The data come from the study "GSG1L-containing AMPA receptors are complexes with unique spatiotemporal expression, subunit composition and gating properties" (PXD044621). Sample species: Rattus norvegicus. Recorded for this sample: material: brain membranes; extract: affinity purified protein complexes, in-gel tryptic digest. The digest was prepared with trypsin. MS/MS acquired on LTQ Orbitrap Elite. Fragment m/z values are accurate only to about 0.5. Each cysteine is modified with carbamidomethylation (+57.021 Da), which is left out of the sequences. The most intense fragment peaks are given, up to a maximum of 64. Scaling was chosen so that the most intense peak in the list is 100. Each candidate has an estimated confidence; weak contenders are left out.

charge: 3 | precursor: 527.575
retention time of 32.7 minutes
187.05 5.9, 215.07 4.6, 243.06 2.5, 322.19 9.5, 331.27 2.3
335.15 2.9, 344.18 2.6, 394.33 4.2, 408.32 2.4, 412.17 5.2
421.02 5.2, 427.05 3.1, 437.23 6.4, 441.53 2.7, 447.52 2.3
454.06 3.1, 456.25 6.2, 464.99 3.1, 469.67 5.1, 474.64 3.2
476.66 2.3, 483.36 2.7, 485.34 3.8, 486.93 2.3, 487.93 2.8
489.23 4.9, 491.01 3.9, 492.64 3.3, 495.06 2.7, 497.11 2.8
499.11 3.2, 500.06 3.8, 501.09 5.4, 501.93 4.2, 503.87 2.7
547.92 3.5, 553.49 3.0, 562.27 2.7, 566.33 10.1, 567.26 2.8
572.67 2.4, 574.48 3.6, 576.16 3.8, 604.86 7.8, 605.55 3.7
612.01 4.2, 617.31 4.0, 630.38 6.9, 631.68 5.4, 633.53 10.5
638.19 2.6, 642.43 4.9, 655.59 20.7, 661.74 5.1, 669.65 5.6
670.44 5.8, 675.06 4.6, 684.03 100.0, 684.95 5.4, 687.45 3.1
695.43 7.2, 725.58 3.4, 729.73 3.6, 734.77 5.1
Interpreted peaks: nothing assigned
Peptide candidates: no reliable match
Neutral mass: 1579.703 Da